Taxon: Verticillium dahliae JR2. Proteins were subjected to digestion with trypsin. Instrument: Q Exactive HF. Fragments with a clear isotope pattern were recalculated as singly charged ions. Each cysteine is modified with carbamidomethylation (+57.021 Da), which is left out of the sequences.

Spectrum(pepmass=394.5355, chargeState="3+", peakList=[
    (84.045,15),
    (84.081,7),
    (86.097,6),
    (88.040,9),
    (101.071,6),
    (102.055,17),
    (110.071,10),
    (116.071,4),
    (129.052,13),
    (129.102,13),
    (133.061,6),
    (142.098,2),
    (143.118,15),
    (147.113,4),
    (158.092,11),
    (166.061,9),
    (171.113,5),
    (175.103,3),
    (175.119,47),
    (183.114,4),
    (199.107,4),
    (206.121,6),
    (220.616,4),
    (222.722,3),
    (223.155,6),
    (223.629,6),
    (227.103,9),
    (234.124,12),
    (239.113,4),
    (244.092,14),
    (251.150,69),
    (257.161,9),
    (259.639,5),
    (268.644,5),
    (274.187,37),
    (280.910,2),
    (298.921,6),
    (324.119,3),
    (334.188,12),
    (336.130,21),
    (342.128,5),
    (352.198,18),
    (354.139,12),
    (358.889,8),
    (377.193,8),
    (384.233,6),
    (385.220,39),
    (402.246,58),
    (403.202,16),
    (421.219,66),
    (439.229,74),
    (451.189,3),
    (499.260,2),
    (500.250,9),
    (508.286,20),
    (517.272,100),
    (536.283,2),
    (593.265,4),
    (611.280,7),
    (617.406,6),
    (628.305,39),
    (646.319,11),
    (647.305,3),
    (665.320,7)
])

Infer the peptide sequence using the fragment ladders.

Precursor record: m/z 394.5355 | charge 3+ | neutral mass 1180.585 Da.

Take water plus a proton (19.018) as the start and read the y series from the C-terminus:
y1 175.119: +156.101 = R
y2 274.187: +99.068 = V
y3 402.246: +128.059 = Q
y4 517.272: +115.026 = D
y5 646.319: +129.047 = E
Spacing between the final y ion and MH+: 535.27 = a gap of unknown composition

b series read N-terminus first; origin at a proton (1.007):
b2 251.150: +250.143 = a gap that fits H + L/I (order open)
b3 352.198: +101.048 = T
b4 439.229: +87.031 = S
b5 536.283: +97.054 = P
b6 665.320: +129.037 = E

What the steps support is [gap 250.143]TSPEDQVR; they leave the rest open.

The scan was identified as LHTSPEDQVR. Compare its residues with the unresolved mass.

250.143 = LH (calculated 250.143)
The whole peptide comes to 1180.584 Da, against 1180.585 measured.

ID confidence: 99%
Assigned peaks: 84.045 -> imm E-H2O; 86.097 -> imm L/I; 88.040 -> imm D; 101.071 -> imm Q; 102.055 -> imm E; 110.071 -> imm H; 158.092 -> y(1)-NH3; 175.119 -> y(1); 199.107 -> internal-PE-CO; 223.155 -> a(2); 227.103 -> internal-PE; 239.113 -> internal-HT; 244.092 -> internal-DQ; 251.150 -> b(2); 257.161 -> y(2)-NH3; 259.639 -> b(5)-H2O++; 268.644 -> b(5)++; 274.187 -> y(2); 324.119 -> internal-PED-H2O; 334.188 -> b(3)-H2O; 342.128 -> internal-PED; 352.198 -> b(3); 384.233 -> y(3)-H2O; 385.220 -> y(3)-NH3; 402.246 -> y(3); 421.219 -> b(4)-H2O; 439.229 -> b(4); 499.260 -> y(4)-H2O; 500.250 -> y(4)-NH3; 508.286 -> a(5); 517.272 -> y(4); 536.283 -> b(5); 628.305 -> y(5)-H2O; 646.319 -> y(5); 665.320 -> b(6)